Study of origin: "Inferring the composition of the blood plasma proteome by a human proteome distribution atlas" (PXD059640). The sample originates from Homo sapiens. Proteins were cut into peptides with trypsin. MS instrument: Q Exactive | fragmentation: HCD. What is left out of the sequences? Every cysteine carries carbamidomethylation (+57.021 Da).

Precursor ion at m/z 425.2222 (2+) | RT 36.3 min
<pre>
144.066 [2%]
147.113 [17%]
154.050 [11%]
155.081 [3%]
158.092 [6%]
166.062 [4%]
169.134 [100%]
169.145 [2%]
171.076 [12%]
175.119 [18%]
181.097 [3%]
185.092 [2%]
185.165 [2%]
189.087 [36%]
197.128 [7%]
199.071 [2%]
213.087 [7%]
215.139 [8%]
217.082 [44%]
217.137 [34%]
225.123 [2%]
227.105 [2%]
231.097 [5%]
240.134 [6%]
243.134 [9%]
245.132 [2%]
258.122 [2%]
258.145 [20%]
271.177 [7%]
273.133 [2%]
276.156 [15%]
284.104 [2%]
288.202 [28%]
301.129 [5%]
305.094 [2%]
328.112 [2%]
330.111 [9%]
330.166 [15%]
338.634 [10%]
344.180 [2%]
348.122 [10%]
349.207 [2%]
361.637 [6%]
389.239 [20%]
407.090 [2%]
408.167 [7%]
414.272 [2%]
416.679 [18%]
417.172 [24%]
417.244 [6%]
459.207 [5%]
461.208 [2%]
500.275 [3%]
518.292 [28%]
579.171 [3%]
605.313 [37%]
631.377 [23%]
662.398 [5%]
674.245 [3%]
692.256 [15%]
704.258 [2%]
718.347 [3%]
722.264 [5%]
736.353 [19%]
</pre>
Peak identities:
* 147.113 = y1
* 276.156 = y2
* 389.239 = y3
* 605.313 = y5
* 736.353 = y6
* 245.132 = b2
* 461.208 = b4
* 258.145 = y2-H2O
* 500.275 = y4-H2O
* 718.347 = y6-H2O
* 217.137 = a2
* 330.111 = int. MSE-H2O
* 348.122 = int. MSE
* 459.207 = int. SELE
Proposed sequence: LMSELEK
Match probability: 0.99
Formula: C36H64N8O13S
Bond coverage: 5 of 6
Source protein: Spectrin alpha chain, erythrocytic 1 (SPTA1, P02549)
Protein positions: 107-113
Protein's organism: Homo sapiens
Precursor neutral mass: 848.430 Da
Likely interfering peptide: SEITELR (2+, m/z 424.23): y1 175.119, b2 217.082, y2 288.202, b3 330.166, y3 417.244, y4 518.292, y5 631.377